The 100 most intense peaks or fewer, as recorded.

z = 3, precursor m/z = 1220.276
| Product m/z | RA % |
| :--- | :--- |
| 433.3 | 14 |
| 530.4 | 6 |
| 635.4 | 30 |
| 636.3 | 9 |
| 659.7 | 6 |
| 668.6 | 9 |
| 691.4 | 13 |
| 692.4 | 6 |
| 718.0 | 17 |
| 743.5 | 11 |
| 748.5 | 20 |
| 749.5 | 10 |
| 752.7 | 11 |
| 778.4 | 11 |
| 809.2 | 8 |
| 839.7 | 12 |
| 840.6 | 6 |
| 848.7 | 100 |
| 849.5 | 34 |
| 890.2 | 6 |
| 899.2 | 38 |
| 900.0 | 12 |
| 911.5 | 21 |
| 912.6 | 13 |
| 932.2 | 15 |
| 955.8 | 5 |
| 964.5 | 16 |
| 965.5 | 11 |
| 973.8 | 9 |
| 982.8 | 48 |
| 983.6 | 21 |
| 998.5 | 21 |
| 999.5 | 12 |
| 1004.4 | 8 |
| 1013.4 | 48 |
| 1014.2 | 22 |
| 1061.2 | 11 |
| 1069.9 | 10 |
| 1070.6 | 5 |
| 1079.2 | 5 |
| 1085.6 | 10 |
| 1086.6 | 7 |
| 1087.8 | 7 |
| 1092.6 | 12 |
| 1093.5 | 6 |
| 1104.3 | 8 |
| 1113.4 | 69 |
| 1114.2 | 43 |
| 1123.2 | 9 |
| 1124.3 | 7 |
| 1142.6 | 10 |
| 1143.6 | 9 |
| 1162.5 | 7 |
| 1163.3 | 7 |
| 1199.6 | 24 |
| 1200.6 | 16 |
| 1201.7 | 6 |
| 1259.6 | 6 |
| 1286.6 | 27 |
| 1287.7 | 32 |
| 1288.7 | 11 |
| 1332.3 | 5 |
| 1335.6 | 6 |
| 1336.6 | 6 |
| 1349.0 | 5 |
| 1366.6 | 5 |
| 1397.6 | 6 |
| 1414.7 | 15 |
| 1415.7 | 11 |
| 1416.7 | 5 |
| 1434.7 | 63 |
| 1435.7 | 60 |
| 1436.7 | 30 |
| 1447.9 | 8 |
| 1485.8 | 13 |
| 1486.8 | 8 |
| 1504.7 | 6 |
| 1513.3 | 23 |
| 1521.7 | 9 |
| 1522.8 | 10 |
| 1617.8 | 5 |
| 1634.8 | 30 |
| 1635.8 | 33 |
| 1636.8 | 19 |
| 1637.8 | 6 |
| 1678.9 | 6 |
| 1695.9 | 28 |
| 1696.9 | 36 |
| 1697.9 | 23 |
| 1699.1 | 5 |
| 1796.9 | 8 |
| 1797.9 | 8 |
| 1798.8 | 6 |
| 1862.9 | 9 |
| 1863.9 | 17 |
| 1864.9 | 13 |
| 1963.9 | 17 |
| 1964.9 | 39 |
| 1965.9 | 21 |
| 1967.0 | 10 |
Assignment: [TMT6plex]-TC[Carbamidomethyl]SLSGEQQDVSIDLTPLAQSGGSSYISDGK[TMT6plex]
Probability: 99%
Chemical formula: C148[13C]8H254N38[15N]2O58S; Source protein: Cation-independent mannose-6-phosphate receptor (IGF2R, P11717); Residues: 327-357; Species: Homo sapiens; Observed mass: 3657.806 Da
Assignments:
433.3,y2
530.4,y3-H2O
635.4,y4
636.3,y4 13C
691.4,b4
692.4,b4 13C
718.0,b11++
743.5,y13++
748.5,y5
749.5,y5 13C
778.4,b5
839.7,y15-H2O++
848.7,y15++
899.2,y16++
911.5,y6
912.6,y6 13C
932.2,b15++
955.8,y17++
964.5,b7
965.5,b7 13C
982.8,b16++
998.5,y7
999.5,y7 13C
1013.4,y18++
1069.9,y19++
1085.6,y8
1086.6,y8 13C
1087.8,b18++
1092.6,b8
1093.5,b8 13C
1104.3,y20-H2O++
1113.4,y20++
1123.2,b19++
1142.6,y9
1143.6,y9 13C
1199.6,y10
1200.6,y10 13C
1286.6,y11
1287.7,b23++
1335.6,b10
1336.6,b10 13C
1397.6,y12-NH3
1414.7,y12
1415.7,y12 13C
1434.7,b11
1435.7,b11 13C
1485.8,y13
1486.8,y13 13C
1504.7,b12-NH3
1521.7,b12
1522.8,b12 13C
1617.8,b13-NH3
1634.8,b13
1635.8,b13 13C
1678.9,y15-NH3
1695.9,y15
1696.9,y15 13C
1796.9,y16
1797.9,y16 13C
1862.9,b15
1963.9,b16

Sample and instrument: Biological source: Homo sapiens. Sample details: fraction: 2. The peptides come from proteins digested with trypsin. Mass spectrometer Orbitrap Fusion Lumos, fragmentation CID. Fragment m/z values are accurate only to about 0.5.